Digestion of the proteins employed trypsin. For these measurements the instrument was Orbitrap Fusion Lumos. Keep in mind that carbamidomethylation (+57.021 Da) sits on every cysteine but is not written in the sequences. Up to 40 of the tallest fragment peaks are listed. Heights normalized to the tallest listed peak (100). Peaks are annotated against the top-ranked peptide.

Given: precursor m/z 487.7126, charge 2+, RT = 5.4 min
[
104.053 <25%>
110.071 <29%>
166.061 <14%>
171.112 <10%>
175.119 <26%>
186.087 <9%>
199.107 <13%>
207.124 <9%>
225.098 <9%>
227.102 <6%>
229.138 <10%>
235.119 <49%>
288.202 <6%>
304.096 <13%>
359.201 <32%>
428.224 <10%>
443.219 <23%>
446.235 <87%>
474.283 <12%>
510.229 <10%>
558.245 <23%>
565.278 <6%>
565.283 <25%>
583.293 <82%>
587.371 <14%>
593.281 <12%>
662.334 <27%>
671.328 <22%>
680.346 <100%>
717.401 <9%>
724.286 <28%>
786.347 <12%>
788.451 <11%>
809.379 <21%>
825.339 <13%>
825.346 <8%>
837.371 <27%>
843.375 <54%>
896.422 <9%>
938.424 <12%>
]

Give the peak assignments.
104.053 immonium M, 110.071 immonium H, 175.119 y1, 304.096 b3, 443.219 y3, 558.245 y4, 671.328 y5, 843.375 y7

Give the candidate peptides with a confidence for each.
- MGDLDMHR	99%

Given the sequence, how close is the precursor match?
Error in ppm: -0.3 (calculated m/z 487.7128).

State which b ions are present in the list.
b3.